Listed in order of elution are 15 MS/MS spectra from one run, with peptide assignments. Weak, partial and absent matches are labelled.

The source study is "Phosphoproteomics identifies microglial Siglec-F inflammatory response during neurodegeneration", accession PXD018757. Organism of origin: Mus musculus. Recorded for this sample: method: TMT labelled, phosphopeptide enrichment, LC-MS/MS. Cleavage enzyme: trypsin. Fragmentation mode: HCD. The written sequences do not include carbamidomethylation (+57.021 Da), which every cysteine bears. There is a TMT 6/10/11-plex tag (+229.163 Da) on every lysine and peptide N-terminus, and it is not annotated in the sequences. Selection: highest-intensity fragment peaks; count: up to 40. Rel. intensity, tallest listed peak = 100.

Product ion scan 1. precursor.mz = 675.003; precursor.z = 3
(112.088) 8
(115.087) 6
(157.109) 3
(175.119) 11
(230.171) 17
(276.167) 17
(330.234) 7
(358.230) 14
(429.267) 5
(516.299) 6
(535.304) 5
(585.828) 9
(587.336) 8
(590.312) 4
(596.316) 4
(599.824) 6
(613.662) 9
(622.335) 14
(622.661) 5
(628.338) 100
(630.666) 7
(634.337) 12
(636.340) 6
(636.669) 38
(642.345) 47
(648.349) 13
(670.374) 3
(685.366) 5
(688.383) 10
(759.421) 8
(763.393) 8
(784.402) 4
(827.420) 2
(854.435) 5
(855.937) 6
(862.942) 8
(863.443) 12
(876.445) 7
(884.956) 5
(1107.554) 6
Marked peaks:
| m/z | ion |
|---|---|
| 175.119 | y1 +R |
| 276.167 | y2 +T |
| 358.230 | b1 +Q |
| 429.267 | b2 +A |
| 516.299 | b3 +S |
| 587.336 | b4 +A |
| 688.383 | b5 +T |
| 759.421 | b6 +A |
| 535.304 | b9++ +PGR |
| 599.824 | b10++ +E |
| 157.109 | y1-H2O |
| 784.402 | y15-H3PO4++ |
| 670.374 | b5-H2O |
| 634.337 | b11-H3PO4++ |
| 330.234 | a1 |
| 642.345 | parent-H3PO4+++ |
| 112.088 | R-NH3 immonium |
| 230.171 | tag ion |
Ranked matches: {"QASATAPGRES(ph)PRETR": 0.98}
PTMs: phosphorylation on S11
Bond coverage: 10 of 15
Residues the ladder does not order: P7-R9, S11-E14

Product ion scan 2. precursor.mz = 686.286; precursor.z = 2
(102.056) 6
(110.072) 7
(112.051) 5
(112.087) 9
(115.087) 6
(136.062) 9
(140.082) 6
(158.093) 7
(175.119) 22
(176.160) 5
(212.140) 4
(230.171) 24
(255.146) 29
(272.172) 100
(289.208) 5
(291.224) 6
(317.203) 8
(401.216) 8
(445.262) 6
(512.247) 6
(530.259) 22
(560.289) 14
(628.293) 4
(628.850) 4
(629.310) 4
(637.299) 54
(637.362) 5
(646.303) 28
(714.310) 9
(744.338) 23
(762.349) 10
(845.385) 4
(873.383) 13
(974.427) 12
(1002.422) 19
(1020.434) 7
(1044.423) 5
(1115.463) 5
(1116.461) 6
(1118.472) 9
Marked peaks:
| m/z | ion |
|---|---|
| 175.119 | y1 +R |
| 272.172 | y2 +P |
| 401.216 | y3 +E |
| 530.259 | y4 +E |
| 317.203 | b1 +S |
| 445.262 | b2 +Q |
| 560.289 | b3 +D |
| 158.093 | y1-NH3 |
| 255.146 | y2-NH3 |
| 512.247 | y4-H2O |
| 714.310 | y6-H3PO4 |
| 629.310 | b4-H3PO4 |
| 744.338 | b5-H3PO4 |
| 873.383 | b6-H3PO4 |
| 1002.422 | b7-H3PO4 |
| 289.208 | a1 |
| 637.299 | parent-H3PO4++ |
| 102.056 | E immonium |
| 112.087 | R-NH3 immonium |
| 230.171 | tag ion |
Ranked matches: {"SQDS(ph)DEEPR": 0.99}
PTMs: phosphorylation on S4
Bond coverage: 7 of 8
Residues the ladder does not order: S4-D5

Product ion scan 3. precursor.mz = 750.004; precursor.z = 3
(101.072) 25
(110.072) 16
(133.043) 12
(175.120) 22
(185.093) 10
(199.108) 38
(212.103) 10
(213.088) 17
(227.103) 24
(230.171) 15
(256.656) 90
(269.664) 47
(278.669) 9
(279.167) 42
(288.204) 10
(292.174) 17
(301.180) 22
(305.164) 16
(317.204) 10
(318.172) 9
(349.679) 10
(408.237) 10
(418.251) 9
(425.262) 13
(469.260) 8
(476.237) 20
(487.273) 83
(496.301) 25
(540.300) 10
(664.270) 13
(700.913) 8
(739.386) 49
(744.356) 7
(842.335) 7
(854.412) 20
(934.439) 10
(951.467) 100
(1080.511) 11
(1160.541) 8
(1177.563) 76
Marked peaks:
| m/z | ion |
|---|---|
| 175.120 | y1 +R |
| 288.204 | y2 +I |
| 425.262 | y3 +H |
| 496.301 | y4 +A |
| 739.386 | y6 +NE |
| 854.412 | y7 +D |
| 951.467 | y8 +P |
| 476.237 | y8++ |
| 1080.511 | y9 +E |
| 1177.563 | y10 +P |
| 317.204 | b1 +S |
| 418.251 | b2 +T |
| 842.335 | b5 +S(ph)PC |
| 408.237 | y3-NH3 |
| 934.439 | y8-NH3 |
| 1160.541 | y10-NH3 |
| 487.273 | b3-H3PO4 |
| 744.356 | b5-H3PO4 |
| 185.093 | internal-PD-CO |
| 199.108 | internal-TP |
| 213.088 | internal-PD |
| 227.103 | internal-PE |
| 664.270 | internal-PDNEAH |
| 101.072 | Q immonium |
| 110.072 | H immonium |
| 133.043 | C(cam) immonium |
| 230.171 | tag ion |
Ranked matches: {"STS(ph)PCQTPEPDNEAHIR": 0.98}
PTMs: phosphorylation on S3
Bond coverage: 12 of 16
Residues the ladder does not order: S3-C5, Q6-T7, N12-E13

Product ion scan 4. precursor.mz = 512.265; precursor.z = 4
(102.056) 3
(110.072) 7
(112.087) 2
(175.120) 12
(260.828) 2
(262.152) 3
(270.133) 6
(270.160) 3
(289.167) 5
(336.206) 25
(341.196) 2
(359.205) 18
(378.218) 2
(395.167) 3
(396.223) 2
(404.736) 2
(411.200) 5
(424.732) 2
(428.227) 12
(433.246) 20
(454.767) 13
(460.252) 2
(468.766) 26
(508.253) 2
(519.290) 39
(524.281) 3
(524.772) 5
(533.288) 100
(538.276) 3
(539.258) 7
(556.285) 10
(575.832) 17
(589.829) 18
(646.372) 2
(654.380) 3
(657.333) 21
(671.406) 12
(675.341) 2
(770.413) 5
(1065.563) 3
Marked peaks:
| m/z | ion |
|---|---|
| 175.120 | y1 +R |
| 262.152 | y2 +S |
| 359.205 | y3 +P |
| 671.406 | b4 |
| 336.206 | b4++ |
| 404.736 | b5++ +H |
| 270.160 | b5+++ |
| 433.246 | b6++ +G |
| 289.167 | b6+++ |
| 468.766 | b7++ +A |
| 1065.563 | b8 +E |
| 533.288 | b8++ |
| 589.829 | b9++ +I |
| 646.372 | b10++ +I |
| 341.196 | y3-H2O |
| 428.227 | y4-H3PO4 |
| 556.285 | y5-H3PO4 |
| 657.333 | y6-H3PO4 |
| 770.413 | y7-H3PO4 |
| 654.380 | b4-NH3 |
| 396.223 | b5-NH3++ |
| 424.732 | b6-NH3++ |
| 460.252 | b7-NH3++ |
| 524.281 | b8-H2O++ |
| 524.772 | b8-NH3++ |
| 395.167 | internal-HGAE |
| 102.056 | E immonium |
| 110.072 | H immonium |
| 112.087 | R-NH3 immonium |
Ranked matches: {"ARVDHGAEIITQS(ph)PSR": 0.98}
PTMs: phosphorylation on S13
Bond coverage: 10 of 15
Residues the ladder does not order: A1-D4, T11-S13

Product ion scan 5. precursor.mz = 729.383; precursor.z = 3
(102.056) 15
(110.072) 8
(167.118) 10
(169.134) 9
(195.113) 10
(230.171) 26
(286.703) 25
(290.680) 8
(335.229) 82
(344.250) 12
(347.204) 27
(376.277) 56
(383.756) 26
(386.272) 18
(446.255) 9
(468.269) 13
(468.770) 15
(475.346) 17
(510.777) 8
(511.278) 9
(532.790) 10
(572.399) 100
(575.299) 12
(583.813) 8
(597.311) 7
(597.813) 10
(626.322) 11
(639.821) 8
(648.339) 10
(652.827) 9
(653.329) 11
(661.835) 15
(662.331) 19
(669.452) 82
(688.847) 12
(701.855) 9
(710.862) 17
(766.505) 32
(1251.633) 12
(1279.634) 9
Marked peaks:
| m/z | ion |
|---|---|
| 376.277 | y1 +K |
| 475.346 | y2 +V |
| 572.399 | y3 +P |
| 286.703 | y3++ |
| 669.452 | y4 +P |
| 335.229 | y4++ |
| 766.505 | y5 +P |
| 383.756 | y5++ |
| 386.272 | b1 +R |
| 347.204 | b4-H3PO4++ |
| 468.269 | b6-H3PO4++ |
| 532.790 | b7-H3PO4++ |
| 597.311 | b8-H3PO4++ |
| 661.835 | b9-H3PO4++ |
| 167.118 | internal-PP-CO |
| 195.113 | internal-PP |
| 102.056 | E immonium |
| 110.072 | H immonium |
| 230.171 | tag ion |
| 468.770 | b6-H3PO4++ isotope |
| 597.813 | b8-H3PO4++ isotope |
| 662.331 | b9-H3PO4++ isotope |
Ranked matches: {"RHTS(ph)LEEEEPPPVK": 0.70, "RHT(ph)SLEEEEPPPVK": 0.25}
These differ only in where the modification sits.

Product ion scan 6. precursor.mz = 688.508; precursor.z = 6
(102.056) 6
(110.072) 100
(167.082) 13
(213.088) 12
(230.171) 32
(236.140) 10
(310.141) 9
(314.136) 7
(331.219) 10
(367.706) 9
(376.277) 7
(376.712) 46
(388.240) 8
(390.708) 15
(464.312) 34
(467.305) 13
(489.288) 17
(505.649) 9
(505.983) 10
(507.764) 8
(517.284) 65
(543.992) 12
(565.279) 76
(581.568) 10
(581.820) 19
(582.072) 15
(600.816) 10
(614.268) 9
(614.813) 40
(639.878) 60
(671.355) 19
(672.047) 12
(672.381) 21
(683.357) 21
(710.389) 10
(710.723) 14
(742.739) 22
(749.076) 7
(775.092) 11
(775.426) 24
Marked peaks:
| m/z | ion |
|---|---|
| 376.277 | y1 +K |
| 464.312 | y4++ +HGK |
| 467.305 | y6+++ +KD |
| 505.649 | y7+++ +D |
| 543.992 | y8+++ +D |
| 331.219 | b1 +T |
| 388.240 | b2 +G |
| 517.284 | b3 +E |
| 614.268 | b9++ |
| 683.357 | b5-H3PO4 |
| 507.764 | b8-H3PO4++ |
| 565.279 | b9-H3PO4++ |
| 614.813 | b10-H3PO4++ |
| 671.355 | b11-H3PO4++ |
| 489.288 | a3 |
| 213.088 | internal-PD |
| 310.141 | internal-PPD |
| 314.136 | internal-PDT |
| 102.056 | E immonium |
| 110.072 | H immonium |
| 230.171 | tag ion |
| 505.983 | y7+++ isotope |
Ranked matches: {"TGEPS(ph)PPHDVLHEPPDTVS(ph)DDDKDHGKK": 0.50, "TGEPS(ph)PPHDVLHEPPDT(ph)VSDDDKDHGKK": 0.35}
These differ only in where the modification sits.

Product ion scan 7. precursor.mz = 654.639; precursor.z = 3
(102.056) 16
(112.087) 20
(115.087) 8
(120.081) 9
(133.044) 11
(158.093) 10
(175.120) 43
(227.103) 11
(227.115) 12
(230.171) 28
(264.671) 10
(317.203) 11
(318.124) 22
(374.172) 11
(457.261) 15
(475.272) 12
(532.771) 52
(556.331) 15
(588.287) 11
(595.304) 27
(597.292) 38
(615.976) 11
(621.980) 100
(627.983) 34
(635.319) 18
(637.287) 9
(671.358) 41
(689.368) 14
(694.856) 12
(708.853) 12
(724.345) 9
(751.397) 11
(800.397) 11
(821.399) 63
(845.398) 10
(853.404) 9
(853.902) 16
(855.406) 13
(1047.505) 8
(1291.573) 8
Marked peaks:
| m/z | ion |
|---|---|
| 175.120 | y1 +R |
| 595.304 | y4 +FIC |
| 724.345 | y5 +E |
| 821.399 | y6 +P |
| 532.771 | y8++ +SR |
| 597.292 | y9++ +E |
| 317.203 | b1 +S |
| 158.093 | y1-NH3 |
| 318.124 | y2-NH3 |
| 1047.505 | y8-NH3 |
| 588.287 | y9-H2O++ |
| 1291.573 | y10-NH3 |
| 457.261 | b3-H3PO4 |
| 556.331 | b4-H3PO4 |
| 671.358 | b5-H3PO4 |
| 800.397 | b6-H3PO4 |
| 635.319 | b10-H3PO4++ |
| 708.853 | b11-H3PO4++ |
| 621.980 | parent-H3PO4+++ |
| 227.103 | internal-PE |
| 374.172 | internal-PEF |
| 102.056 | E immonium |
| 112.087 | R-NH3 immonium |
| 120.081 | F immonium |
| 133.044 | C(cam) immonium |
| 230.171 | tag ion |
Ranked matches: {"SAS(ph)VDESRPEFICR": 0.85, "S(ph)ASVDESRPEFICR": 0.10}
These differ only in where the modification sits.
PTMs: phosphorylation on S3
Bond coverage: 7 of 13
Residues the ladder does not order: A2-D5, S7-R8, F11-C13

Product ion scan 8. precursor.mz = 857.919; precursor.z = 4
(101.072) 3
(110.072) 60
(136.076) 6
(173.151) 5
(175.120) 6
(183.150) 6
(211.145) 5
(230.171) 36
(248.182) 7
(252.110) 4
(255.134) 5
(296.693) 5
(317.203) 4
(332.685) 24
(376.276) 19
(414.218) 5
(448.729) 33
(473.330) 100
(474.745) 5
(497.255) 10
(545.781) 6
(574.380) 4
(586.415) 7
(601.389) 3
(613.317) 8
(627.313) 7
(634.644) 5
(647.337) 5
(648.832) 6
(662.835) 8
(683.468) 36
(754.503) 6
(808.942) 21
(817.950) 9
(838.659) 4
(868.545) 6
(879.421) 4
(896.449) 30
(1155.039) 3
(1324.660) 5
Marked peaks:
| m/z | ion |
|---|---|
| 376.276 | y1 +K |
| 473.330 | y2 +P |
| 586.415 | y3 +L |
| 683.468 | y4 +P |
| 754.503 | y5 +A |
| 868.545 | y6 +N |
| 332.685 | b3++ +YRD |
| 414.218 | b4++ +Y |
| 647.337 | b3-NH3 |
| 896.449 | b5-H3PO4 |
| 448.729 | b5-H3PO4++ |
| 497.255 | b6-H3PO4++ |
| 545.781 | b7-H3PO4++ |
| 627.313 | b8-H3PO4++ |
| 1324.660 | b9-H3PO4 |
| 662.835 | b9-H3PO4++ |
| 183.150 | internal-PL-CO |
| 211.145 | internal-PL |
| 252.110 | internal-HN |
| 101.072 | Q immonium |
| 110.072 | H immonium |
| 136.076 | Y immonium |
| 230.171 | tag ion |
Ranked matches: {"YRDYS(ph)PPYAPSHQQYSSSHNAPLPK": 0.99}
PTMs: phosphorylation on S5
Bond coverage: 8 of 24
Residues the ladder does not order: Y1-D3, S5-H19

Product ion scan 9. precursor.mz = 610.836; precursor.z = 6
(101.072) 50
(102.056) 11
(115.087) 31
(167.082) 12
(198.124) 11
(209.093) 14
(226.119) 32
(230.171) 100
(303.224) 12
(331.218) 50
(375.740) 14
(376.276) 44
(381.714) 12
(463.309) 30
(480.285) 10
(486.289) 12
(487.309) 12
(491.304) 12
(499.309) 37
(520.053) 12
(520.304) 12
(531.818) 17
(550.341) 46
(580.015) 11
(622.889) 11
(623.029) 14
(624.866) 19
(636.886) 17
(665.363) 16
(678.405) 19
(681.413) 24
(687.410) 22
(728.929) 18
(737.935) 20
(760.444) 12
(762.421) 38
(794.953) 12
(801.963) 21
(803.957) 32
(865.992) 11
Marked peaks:
| m/z | ion |
|---|---|
| 376.276 | y1 +K |
| 463.309 | y2 +S |
| 550.341 | y3 +S |
| 665.363 | y4 +D |
| 762.421 | y5 +P |
| 381.714 | y5++ |
| 624.866 | y7++ +KE |
| 681.413 | y8++ +L |
| 760.444 | y10++ +GT |
| 803.957 | y11++ +S |
| 331.218 | b1 +T |
| 499.309 | b3 +PA |
| 794.953 | y11-H2O++ |
| 531.818 | b8-H3PO4++ |
| 636.886 | b10-H3PO4++ |
| 687.410 | b11-H3PO4++ |
| 737.935 | b12-H3PO4++ |
| 801.963 | b13-H3PO4++ |
| 865.992 | b14-H3PO4++ |
| 303.224 | a1 |
| 198.124 | internal-PQ-CO |
| 226.119 | internal-PQ |
| 487.309 | internal-KE |
| 101.072 | Q immonium |
| 102.056 | E immonium |
| 230.171 | tag ion |
Ranked matches: {"TPALS(ph)PQRPLTTQQPQSGTLKEPDSSK": 0.99}
PTMs: phosphorylation on S5
Bond coverage: 11 of 26
Residues the ladder does not order: P2-A3, L4-Q16, G18-T19, K21-E22

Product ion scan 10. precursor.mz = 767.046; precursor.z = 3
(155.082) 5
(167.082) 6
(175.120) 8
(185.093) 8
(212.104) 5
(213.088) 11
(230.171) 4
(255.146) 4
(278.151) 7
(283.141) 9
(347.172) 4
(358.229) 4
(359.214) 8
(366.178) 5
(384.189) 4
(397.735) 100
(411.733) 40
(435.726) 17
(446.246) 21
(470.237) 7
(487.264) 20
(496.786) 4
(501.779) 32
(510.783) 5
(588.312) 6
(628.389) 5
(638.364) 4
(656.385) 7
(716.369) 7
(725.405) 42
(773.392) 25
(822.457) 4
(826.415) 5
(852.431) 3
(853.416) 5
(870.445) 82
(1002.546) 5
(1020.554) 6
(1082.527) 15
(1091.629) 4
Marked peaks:
| m/z | ion |
|---|---|
| 175.120 | y1 +R |
| 487.264 | y5 |
| 588.312 | y6 +T |
| 716.369 | y8 +GA |
| 773.392 | y9 +G |
| 870.445 | y10 +P |
| 435.726 | y10++ |
| 1082.527 | y12 +PD |
| 359.214 | b1 +E |
| 446.246 | b2 +S |
| 656.385 | b4 +PL |
| 470.237 | y5-NH3 |
| 852.431 | y10-H2O |
| 853.416 | y10-NH3 |
| 725.405 | b5-H3PO4 |
| 822.457 | b6-H3PO4 |
| 1020.554 | b8-H3PO4 |
| 628.389 | a4 |
| 155.082 | internal-PG |
| 167.082 | internal-SP-H2O |
| 185.093 | internal-SP |
| 212.104 | internal-PGG |
| 213.088 | internal-PD |
| 283.141 | internal-PGGA |
| 384.189 | internal-PGGAT |
| 230.171 | tag ion |
Ranked matches: {"ESPLS(ph)PPTVPDPGGATPGSAR": 0.99}
PTMs: phosphorylation on S5
Bond coverage: 10 of 20
Residues the ladder does not order: P3-L4, S5-V9, P10-D11, G14-A15, P17-A20

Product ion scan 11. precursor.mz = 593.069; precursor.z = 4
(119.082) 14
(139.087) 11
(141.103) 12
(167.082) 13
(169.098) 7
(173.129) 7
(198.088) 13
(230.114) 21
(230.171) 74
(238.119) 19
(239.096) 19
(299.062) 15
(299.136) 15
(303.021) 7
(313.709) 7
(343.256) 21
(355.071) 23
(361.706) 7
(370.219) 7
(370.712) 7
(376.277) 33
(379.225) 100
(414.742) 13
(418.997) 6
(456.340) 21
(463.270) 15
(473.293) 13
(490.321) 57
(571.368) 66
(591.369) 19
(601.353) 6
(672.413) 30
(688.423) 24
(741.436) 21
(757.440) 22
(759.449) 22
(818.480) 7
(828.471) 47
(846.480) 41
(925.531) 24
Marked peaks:
| m/z | ion |
|---|---|
| 376.277 | y1 +K |
| 490.321 | y2 +N |
| 591.369 | y3 +T |
| 688.423 | y4 +P |
| 343.256 | b1 +I |
| 456.340 | b2 +L |
| 571.368 | b3 +D |
| 672.413 | b4 +T |
| 759.449 | b5 +S |
| 846.480 | b6 +S |
| 473.293 | y2-NH3 |
| 757.440 | y5-H3PO4 |
| 379.225 | y5-H3PO4++ |
| 414.742 | y6-H3PO4++ |
| 925.531 | y7-H3PO4 |
| 463.270 | y7-H3PO4++ |
| 741.436 | b5-H2O |
| 828.471 | b6-H2O |
| 818.480 | a6 |
| 141.103 | internal-AP-CO |
| 169.098 | internal-AP |
| 230.114 | internal-TQ |
| 230.171 | tag ion |
Ranked matches: {"ILDTSSLTQSAPAS(ph)PTNK": 0.99}
PTMs: phosphorylation on S14
Bond coverage: 10 of 17
Residues the ladder does not order: L7-S14

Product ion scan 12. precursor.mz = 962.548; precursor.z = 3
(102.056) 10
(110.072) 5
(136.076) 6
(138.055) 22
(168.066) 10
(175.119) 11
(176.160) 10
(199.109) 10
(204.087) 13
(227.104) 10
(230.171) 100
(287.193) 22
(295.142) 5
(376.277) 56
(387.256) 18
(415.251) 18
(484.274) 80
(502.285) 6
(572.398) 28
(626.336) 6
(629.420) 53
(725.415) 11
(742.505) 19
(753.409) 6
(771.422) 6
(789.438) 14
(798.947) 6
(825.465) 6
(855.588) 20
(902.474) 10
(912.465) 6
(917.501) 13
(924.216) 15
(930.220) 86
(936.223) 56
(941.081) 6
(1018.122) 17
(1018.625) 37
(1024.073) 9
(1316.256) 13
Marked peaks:
| m/z | ion |
|---|---|
| 376.277 | y1 +K |
| 572.398 | y3 +PV |
| 629.420 | y4 +G |
| 742.505 | y5 +L |
| 855.588 | y6 +L |
| 941.081 | y14++ |
| 1018.122 | y16++ +PG |
| 287.193 | b1 +G |
| 415.251 | b2 +Q |
| 484.274 | b3-H3PO4 |
| 753.409 | b6-H3PO4 |
| 789.438 | b12-H3PO4++ |
| 917.501 | b15-H3PO4++ |
| 387.256 | a2 |
| 199.109 | internal-PT |
| 825.465 | internal-PGPTKD |
| 230.171 | tag ion |
| 1018.625 | y16++ isotope |
Ranked matches: {"GQS(ph)PTAPGPTKDQGAVLLGPVK": 0.60, "GQSPT(ph)APGPTKDQGAVLLGPVK": 0.35}
These differ only in where the modification sits.

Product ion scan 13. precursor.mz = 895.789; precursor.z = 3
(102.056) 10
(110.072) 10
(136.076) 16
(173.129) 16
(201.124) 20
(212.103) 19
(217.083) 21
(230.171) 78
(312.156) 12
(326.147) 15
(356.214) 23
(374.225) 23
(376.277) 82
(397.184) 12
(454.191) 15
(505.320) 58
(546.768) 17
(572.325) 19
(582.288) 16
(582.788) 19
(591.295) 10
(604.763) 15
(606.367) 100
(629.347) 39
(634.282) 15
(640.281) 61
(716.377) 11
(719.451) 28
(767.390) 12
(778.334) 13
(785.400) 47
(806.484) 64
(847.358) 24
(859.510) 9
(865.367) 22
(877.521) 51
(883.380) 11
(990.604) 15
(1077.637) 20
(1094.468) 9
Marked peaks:
| m/z | ion |
|---|---|
| 376.277 | y1 +K |
| 505.320 | y2 +E |
| 606.367 | y3 +T |
| 719.451 | y4 +L |
| 806.484 | y5 +S |
| 877.521 | y6 +A |
| 990.604 | y7 +L |
| 1077.637 | y8 +S |
| 374.225 | b2 +GS |
| 572.325 | b4 +PT |
| 629.347 | b5 +G |
| 716.377 | b6 +S |
| 883.380 | b7 +S(ph) |
| 1094.468 | b9 +PN |
| 859.510 | y6-H2O |
| 356.214 | b2-H2O |
| 785.400 | b7-H3PO4 |
| 865.367 | b7-H2O |
| 173.129 | internal-LS-CO |
| 201.124 | internal-LS |
| 212.103 | internal-PN |
| 217.083 | internal-SE |
| 326.147 | internal-PNN |
| 397.184 | internal-PNNA |
| 102.056 | E immonium |
| 230.171 | tag ion |
Ranked matches: {"GSPTGSS(ph)PNNASELSLASLTEK": 0.90}
PTMs: phosphorylation on S7
Bond coverage: 14 of 21
Residues the ladder does not order: G1-S2, P3-T4, P8-N9, N10-L14

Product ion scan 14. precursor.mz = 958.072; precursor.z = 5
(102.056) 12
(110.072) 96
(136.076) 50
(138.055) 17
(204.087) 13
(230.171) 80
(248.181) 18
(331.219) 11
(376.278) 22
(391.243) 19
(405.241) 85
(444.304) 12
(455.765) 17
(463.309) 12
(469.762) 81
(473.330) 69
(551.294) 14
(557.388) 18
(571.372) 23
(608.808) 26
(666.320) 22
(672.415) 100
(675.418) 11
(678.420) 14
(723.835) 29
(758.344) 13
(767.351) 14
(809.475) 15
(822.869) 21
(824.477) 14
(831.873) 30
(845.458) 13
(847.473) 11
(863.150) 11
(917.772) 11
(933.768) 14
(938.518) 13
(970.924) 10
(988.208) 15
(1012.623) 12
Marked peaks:
| m/z | ion |
|---|---|
| 376.278 | y1 +K |
| 473.330 | y2 +P |
| 331.219 | b1 +T |
| 444.304 | b2 +L |
| 557.388 | b3 +L |
| 672.415 | b4 +D |
| 809.475 | b5 +H |
| 405.241 | b5++ |
| 938.518 | b6 +E |
| 469.762 | b6++ |
| 551.294 | b7++ +Y |
| 608.808 | b8++ +D |
| 666.320 | b9++ +D |
| 723.835 | b10++ +D |
| 767.351 | b11++ +S |
| 831.873 | b12++ +E |
| 571.372 | y6-H3PO4++ |
| 678.420 | y8-H3PO4++ |
| 1012.623 | y12-H3PO4++ |
| 758.344 | b11-H2O++ |
| 822.869 | b12-H2O++ |
| 102.056 | E immonium |
| 110.072 | H immonium |
| 136.076 | Y immonium |
| 230.171 | tag ion |
Ranked matches: {"TLLDHEYDDDSEYNVDSYNM(ox)PVKDVDKELS(ph)PK": 0.98}
PTMs: oxidation on M20 and phosphorylation on S30
Bond coverage: 14 of 31
Residues the ladder does not order: Y13-S30

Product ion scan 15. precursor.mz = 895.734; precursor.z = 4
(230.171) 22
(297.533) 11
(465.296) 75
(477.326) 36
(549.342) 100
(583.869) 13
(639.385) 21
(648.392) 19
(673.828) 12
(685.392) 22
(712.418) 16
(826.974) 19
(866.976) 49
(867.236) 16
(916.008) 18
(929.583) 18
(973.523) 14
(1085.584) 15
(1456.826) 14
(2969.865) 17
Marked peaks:
| m/z | ion |
|---|---|
| 477.326 | y2 +TK |
| 685.392 | y8++ |
| 916.008 | y12++ |
| 973.523 | y13++ +D |
| 929.583 | b5 |
| 465.296 | b5++ |
| 549.342 | b7-H3PO4++ |
| 648.392 | b9-H3PO4++ |
| 712.418 | b10-H3PO4++ |
| 230.171 | tag ion |
Ranked matches: {"KLGGDVS(ph)PTQIDVSQFGSFKEDTK": 0.90}
PTMs: phosphorylation on S7
Bond coverage: 5 of 23
Residues the ladder does not order: K1-D5, V6-I11, V13-F16, G17-D22, T23-K24